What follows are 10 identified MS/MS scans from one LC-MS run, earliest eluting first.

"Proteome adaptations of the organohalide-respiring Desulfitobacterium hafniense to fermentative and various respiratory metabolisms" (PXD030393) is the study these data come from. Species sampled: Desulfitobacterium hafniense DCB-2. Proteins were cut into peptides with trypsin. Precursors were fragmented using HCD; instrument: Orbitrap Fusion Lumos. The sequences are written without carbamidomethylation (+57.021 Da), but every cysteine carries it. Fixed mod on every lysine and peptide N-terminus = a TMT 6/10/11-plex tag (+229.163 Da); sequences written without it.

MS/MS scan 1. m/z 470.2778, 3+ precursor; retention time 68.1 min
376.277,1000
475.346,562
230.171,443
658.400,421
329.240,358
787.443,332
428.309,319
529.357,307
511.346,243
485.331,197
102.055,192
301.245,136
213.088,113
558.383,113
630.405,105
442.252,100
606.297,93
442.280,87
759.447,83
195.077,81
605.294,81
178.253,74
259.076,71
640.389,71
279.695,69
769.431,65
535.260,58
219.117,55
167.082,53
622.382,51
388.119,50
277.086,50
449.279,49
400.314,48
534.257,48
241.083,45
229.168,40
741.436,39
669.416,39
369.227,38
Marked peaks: {"102.055": "imm. E", "230.171": "tag ion", "259.076": "internal EM[Oxidation]-H2O", "277.086": "internal EM[Oxidation]", "301.245": "a1", "329.240": "b1", "376.277": "y1", "400.314": "a2", "428.309": "b2", "475.346": "y2", "511.346": "b3-H2O", "529.357": "b3", "558.383": "y3-CH4SO", "622.382": "y3", "630.405": "a4", "640.389": "b4-H2O", "658.400": "b4", "759.447": "a5", "769.431": "b5-H2O", "787.443": "b5"}
Best hit: VVTEEM[Oxidation]VK
Posterior probability: 99%
Mass error: +4.7 ppm
Bond coverage: 7 of 7
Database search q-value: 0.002

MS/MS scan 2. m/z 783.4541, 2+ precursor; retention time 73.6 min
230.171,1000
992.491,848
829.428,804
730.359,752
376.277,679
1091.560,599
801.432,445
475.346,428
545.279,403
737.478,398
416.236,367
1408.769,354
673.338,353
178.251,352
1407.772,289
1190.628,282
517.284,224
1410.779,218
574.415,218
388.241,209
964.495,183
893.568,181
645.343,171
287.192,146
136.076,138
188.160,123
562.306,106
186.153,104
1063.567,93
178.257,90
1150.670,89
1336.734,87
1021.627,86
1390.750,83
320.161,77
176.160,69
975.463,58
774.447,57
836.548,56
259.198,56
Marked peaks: {"136.076": "imm. Y", "230.171": "tag ion", "259.198": "a1", "287.192": "b1", "320.161": "internal GVY", "376.277": "y1", "388.241": "a2", "416.236": "b2", "475.346": "y2", "517.284": "a3", "545.279": "b3", "574.415": "y3", "645.343": "a4", "673.338": "b4", "730.359": "b5", "737.478": "y4", "774.447": "precursor-H2O²⁺", "801.432": "a6", "829.428": "b6", "836.548": "y5", "893.568": "y6", "964.495": "a7", "975.463": "b7-NH3", "992.491": "b7", "1021.627": "y7", "1063.567": "a8", "1091.560": "b8", "1150.670": "y8", "1190.628": "b9"}
Best hit: GEEQGVYVVK
Posterior probability: 99%
Mass error: +4.5 ppm
Bond coverage: 9 of 9
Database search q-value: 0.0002

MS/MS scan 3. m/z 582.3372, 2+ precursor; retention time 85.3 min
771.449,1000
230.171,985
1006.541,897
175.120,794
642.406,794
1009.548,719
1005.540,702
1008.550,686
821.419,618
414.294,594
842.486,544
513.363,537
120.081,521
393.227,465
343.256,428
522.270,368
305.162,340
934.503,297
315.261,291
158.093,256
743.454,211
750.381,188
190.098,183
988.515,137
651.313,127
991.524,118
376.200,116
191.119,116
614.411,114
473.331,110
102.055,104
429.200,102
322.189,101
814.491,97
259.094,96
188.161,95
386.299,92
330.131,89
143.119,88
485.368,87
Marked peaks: {"102.055": "imm. E", "120.081": "imm. F", "158.093": "y1-NH3", "175.120": "y1", "230.171": "tag ion", "259.094": "internal EE", "305.162": "y2-NH3", "315.261": "a1", "322.189": "y2", "330.131": "internal EEA", "343.256": "b1", "376.200": "y3-NH3", "386.299": "a2", "393.227": "y3", "414.294": "b2", "429.200": "internal AVEE", "485.368": "a3", "513.363": "b3", "522.270": "y4", "614.411": "a4", "642.406": "b4", "651.313": "y5", "743.454": "a5", "750.381": "y6", "771.449": "b5", "814.491": "a6", "821.419": "y7", "842.486": "b6"}
Best hit: LAVEEAFR
Posterior probability: 99%
Mass error: +4.2 ppm
Bond coverage: 7 of 7
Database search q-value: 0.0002

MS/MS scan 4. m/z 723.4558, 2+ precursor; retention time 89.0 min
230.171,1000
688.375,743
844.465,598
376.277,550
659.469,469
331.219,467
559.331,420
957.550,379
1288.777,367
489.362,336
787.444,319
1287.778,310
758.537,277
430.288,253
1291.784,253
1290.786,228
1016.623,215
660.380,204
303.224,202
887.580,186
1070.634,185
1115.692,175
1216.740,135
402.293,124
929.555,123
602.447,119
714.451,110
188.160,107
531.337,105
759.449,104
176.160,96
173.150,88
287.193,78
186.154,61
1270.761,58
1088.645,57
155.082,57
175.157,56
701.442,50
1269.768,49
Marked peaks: {"230.171": "tag ion", "303.224": "a1", "331.219": "b1", "376.277": "y1", "402.293": "a2", "430.288": "b2", "489.362": "y2", "531.337": "a3", "559.331": "b3", "602.447": "y3", "659.469": "y4", "660.380": "a4", "688.375": "b4", "714.451": "precursor-H2O²⁺", "758.537": "y5", "759.449": "a5", "787.444": "b5", "844.465": "b6", "887.580": "y6", "929.555": "a7", "957.550": "b7", "1016.623": "y7", "1070.634": "b8", "1115.692": "y8"}
Best hit: TVEEVGLLK
Posterior probability: 99%
Mass error: +4.4 ppm
Bond coverage: 8 of 8
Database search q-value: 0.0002

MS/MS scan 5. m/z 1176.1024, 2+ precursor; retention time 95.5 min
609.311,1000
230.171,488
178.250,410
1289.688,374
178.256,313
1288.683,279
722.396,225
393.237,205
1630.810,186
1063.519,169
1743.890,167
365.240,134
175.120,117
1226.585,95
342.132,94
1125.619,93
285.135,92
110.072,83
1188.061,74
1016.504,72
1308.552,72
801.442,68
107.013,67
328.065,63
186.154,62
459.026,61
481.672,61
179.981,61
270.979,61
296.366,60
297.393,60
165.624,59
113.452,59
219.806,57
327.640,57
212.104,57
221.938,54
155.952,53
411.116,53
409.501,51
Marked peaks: {"110.072": "imm. H", "175.120": "y1", "212.104": "internal PN", "230.171": "tag ion", "285.135": "internal FH", "342.132": "internal PED", "365.240": "a1", "393.237": "b1", "609.311": "b3", "722.396": "b4", "801.442": "y7", "1063.519": "b7", "1125.619": "y10", "1226.585": "b8", "1288.683": "y11", "1289.688": "y11 iso1"}
Best hit: YTDLPEDYPNLAAFHTVR
Posterior probability: 90%
Mass error: +4.5 ppm
Bond coverage: 7 of 17
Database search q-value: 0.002

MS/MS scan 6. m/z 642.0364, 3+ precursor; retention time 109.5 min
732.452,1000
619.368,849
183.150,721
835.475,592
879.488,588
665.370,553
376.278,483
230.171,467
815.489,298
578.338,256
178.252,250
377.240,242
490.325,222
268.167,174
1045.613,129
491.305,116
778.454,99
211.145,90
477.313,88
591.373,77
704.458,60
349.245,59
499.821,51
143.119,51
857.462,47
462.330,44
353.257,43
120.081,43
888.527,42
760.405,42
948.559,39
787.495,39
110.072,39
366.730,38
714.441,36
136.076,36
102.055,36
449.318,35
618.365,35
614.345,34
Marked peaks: {"102.055": "imm. E", "120.081": "imm. F", "183.150": "internal PI-CO", "211.145": "internal PI", "230.171": "tag ion", "268.167": "internal PIG", "349.245": "a1", "376.278": "y1", "377.240": "b1", "462.330": "a2", "490.325": "b2", "491.305": "y2", "578.338": "y3", "591.373": "a3", "619.368": "b3", "665.370": "y4", "704.458": "a4", "714.441": "b4-H2O", "732.452": "b4", "778.454": "y5", "815.489": "b5-CH4SO", "835.475": "y6", "879.488": "b5", "948.559": "y7", "1045.613": "y8"}
Best hit: FIELM[Oxidation]PIGISSDK
Posterior probability: 99%
Mass error: +4.2 ppm
Bond coverage: 12 of 12
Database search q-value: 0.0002

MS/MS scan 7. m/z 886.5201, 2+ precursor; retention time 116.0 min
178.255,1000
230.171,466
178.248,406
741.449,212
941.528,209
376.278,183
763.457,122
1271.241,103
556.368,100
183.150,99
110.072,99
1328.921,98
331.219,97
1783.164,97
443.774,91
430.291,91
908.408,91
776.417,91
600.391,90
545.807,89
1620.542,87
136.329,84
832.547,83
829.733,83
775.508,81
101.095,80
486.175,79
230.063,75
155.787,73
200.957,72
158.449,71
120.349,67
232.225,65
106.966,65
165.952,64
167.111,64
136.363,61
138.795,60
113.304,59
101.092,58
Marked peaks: {"230.171": "tag ion", "331.219": "b1", "376.278": "y1", "430.291": "b2", "600.391": "b4", "763.457": "b5"}
Best hit: TVVAYLEYLDK
Posterior probability: 90%
Mass error: +4.7 ppm
Bond coverage: 5 of 10
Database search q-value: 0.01

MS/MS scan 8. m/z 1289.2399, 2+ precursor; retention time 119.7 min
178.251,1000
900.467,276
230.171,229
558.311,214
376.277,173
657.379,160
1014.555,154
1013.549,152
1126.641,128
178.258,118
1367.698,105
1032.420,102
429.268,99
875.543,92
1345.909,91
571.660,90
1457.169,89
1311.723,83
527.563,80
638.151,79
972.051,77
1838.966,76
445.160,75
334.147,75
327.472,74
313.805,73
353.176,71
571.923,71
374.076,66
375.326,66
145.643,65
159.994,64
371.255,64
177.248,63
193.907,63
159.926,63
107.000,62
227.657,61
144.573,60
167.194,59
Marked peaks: {"230.171": "tag ion", "376.277": "y1", "429.268": "b2", "558.311": "b3", "657.379": "b4", "875.543": "y6-CH4SO", "900.467": "b7", "1013.549": "b8", "1014.555": "b8 iso1", "1126.641": "b9"}
Best hit: AQEVGADIIGASALLTTTM[Oxidation]IK
Posterior probability: 90%
Mass error: +5.9 ppm
Bond coverage: 7 of 20
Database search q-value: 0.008

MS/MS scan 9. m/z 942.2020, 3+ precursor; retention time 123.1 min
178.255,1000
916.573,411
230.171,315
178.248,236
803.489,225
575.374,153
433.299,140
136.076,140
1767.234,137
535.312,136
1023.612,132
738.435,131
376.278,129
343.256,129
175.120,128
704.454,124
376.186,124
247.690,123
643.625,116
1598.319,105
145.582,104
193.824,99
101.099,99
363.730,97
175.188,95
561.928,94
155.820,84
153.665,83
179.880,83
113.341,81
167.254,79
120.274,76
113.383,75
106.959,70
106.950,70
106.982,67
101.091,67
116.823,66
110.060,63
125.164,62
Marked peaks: {"136.076": "imm. Y", "230.171": "tag ion", "343.256": "b1", "376.278": "y1", "433.299": "y2", "575.374": "y4", "738.435": "y5", "803.489": "b5", "916.573": "b6", "1023.612": "y8"}
Best hit: IPSYILPIDTDGTSVLTAYAAGK
Posterior probability: 90%
Mass error: +5.9 ppm
Bond coverage: 8 of 22
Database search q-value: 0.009

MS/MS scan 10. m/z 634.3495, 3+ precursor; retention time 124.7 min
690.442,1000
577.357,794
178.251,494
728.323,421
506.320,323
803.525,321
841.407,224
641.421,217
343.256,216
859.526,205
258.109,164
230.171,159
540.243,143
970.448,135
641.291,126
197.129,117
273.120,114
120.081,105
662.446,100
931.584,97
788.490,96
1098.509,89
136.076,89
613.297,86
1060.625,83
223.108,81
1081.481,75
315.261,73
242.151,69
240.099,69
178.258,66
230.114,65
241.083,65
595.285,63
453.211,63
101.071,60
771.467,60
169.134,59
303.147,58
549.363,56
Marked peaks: {"101.071": "imm. Q", "136.076": "imm. Y", "230.114": "internal QE-CO", "230.171": "tag ion", "240.099": "internal QE-H2O", "242.151": "internal LQ", "258.109": "internal QE", "273.120": "y2-NH3", "315.261": "a1", "343.256": "b1", "453.211": "y3", "506.320": "b2", "540.243": "y4", "549.363": "a3", "577.357": "b3", "641.291": "y5", "662.446": "a4", "690.442": "b4", "728.323": "y6", "803.525": "b5", "841.407": "y7", "931.584": "b6", "970.448": "y8", "1060.625": "b7", "1081.481": "y9-NH3", "1098.509": "y9"}
Best hit: IYALLQELSTSYRD
Posterior probability: 99%
Mass error: +6.4 ppm
Bond coverage: 11 of 13
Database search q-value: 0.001